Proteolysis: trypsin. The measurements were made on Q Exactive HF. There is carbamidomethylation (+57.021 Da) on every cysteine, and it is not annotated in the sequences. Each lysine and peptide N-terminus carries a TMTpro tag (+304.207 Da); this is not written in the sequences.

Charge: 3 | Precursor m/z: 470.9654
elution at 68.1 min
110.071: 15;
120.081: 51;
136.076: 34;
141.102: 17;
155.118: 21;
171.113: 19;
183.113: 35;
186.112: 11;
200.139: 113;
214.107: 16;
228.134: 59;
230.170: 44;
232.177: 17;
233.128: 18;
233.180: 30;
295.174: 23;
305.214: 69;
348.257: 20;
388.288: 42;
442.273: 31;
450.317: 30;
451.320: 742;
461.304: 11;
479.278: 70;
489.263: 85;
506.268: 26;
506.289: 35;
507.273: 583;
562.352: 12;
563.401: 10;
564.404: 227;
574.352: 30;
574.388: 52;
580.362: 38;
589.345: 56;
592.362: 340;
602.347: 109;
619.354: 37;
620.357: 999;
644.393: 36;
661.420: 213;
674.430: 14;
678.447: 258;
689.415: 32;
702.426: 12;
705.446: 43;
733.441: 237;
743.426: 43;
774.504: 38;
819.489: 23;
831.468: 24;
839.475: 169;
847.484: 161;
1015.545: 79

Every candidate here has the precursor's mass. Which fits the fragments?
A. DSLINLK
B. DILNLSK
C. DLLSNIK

Answer A: DSLINLK. Ion types: b and y; matched: 7 for A, 1 for B and 5 for C.

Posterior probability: 0.98
Peak labels: 200.139 [IN-CO internal], 228.134 [IN internal], 305.214 [intact tag], 451.320 [y1], 479.278 [a2], 489.263 [b2-H2O], 507.273 [b2], 564.404 [y2], 592.362 [a3], 602.347 [b3-H2O], 620.357 [b3], 661.420 [y3-NH3], 678.447 [y3], 705.446 [a4], 733.441 [b4], 774.504 [y4-NH3], 819.489 [a5], 847.484 [b5]